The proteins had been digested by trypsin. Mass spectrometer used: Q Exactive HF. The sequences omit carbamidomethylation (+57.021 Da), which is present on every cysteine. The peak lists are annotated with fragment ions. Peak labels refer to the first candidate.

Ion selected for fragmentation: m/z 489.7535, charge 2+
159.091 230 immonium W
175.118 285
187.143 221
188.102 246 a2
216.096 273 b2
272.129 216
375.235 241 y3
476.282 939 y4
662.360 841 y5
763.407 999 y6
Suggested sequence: NTTWTVSR[+14.0157] (confidence 0.75)